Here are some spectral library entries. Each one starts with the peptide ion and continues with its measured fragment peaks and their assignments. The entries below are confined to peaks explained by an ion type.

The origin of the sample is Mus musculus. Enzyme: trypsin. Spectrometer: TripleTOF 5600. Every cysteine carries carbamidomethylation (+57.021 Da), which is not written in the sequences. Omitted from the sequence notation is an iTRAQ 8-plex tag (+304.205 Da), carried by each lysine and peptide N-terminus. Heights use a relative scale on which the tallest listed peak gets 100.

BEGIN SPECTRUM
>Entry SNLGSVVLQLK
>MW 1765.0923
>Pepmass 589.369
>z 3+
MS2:
185.165: 6 int(VL-CO)
213.159: 3 int(VL)
242.150: 10 int(LQ)
305.210: 17 whole tag
392.242: 12 b(1)
451.316: 68 y(1)
478.292: 4 a(2)
488.275: 10 b(2)-H2O
506.285: 63 b(2)
564.401: 44 y(2)
591.371: 15 a(3)
619.374: 5 b(3)
675.432: 25 y(3)-NH3
676.393: 4 b(4)
692.461: 16 y(3)
735.427: 14 a(5)
745.411: 100 b(5)-H2O
763.424: 80 b(5)
805.543: 15 y(4)
834.499: 18 a(6)
844.479: 40 b(6)-H2O
862.493: 69 b(6)
904.615: 5 y(5)
961.561: 42 b(7)
1074.648: 7 b(8)
END SPECTRUM
Estimated confidence: near certain, 99%